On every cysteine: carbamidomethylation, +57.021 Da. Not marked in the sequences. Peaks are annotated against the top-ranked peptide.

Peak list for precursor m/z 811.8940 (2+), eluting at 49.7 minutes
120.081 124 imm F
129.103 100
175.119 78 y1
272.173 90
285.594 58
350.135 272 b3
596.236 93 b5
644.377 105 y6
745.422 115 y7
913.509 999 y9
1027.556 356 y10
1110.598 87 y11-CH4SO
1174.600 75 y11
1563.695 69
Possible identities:
- FSDVM[Oxidation]NPATGEVIAR, 0.99
PTMs: oxidation on M5; Elemental formula: C69H111N19O24S; Precursor mass error: -2.2 ppm; Backbone bonds with an ion: 7 of 14; Source protein: methylmalonate-semialdehyde dehydrogenase (CoA acylating) (Pden_4479, A1BAJ9)

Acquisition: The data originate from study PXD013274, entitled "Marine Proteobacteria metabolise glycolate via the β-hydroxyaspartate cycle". Species: Paracoccus denitrificans PD1222. The sample: strain: PD1222; material: cells; time: mid-exponential phase; extract: SDS lysate, tryptic peptides (SP3). Digestion: trypsin. The data come from Q Exactive.